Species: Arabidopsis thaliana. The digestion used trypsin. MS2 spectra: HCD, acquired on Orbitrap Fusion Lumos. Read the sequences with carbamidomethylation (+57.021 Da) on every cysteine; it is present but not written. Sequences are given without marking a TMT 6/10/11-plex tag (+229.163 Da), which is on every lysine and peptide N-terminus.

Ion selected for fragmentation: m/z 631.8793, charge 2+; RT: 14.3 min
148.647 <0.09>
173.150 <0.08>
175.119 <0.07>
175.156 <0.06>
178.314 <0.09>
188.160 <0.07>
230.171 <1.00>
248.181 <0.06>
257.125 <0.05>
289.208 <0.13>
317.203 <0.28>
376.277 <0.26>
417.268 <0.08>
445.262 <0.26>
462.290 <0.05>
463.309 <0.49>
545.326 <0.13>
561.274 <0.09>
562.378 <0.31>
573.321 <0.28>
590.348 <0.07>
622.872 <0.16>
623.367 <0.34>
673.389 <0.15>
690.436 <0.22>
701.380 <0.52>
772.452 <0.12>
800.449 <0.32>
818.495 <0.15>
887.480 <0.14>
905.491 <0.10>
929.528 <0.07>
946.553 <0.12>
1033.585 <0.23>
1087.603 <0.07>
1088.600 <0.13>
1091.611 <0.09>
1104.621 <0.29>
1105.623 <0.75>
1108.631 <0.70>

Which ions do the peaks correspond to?
376.277 y1 +K | 463.309 y2 +S | 562.378 y3 +V | 690.436 y4 +Q | 818.495 y5 +Q | 946.553 y6 +Q | 317.203 b1 +S | 445.262 b2 +Q | 573.321 b3 +Q | 701.380 b4 +Q | 800.449 b5 +V | 887.480 b6 +S | 929.528 y6-NH3 | 289.208 a1 | 417.268 a2 | 545.326 a3 | 673.389 a4 | 772.452 a5 | 622.872 parent-H2O++ | 623.367 parent-NH3++ | 257.125 internal QQ | 230.171 whole tag

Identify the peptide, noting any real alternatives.
SQQQVSK
Conf.: 0.99
Other possibilities: none close

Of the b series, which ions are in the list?
b1, b2, b3, b4, b5 and b6.

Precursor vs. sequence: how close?
The error is +3.5 ppm relative to the theoretical m/z of 631.8771.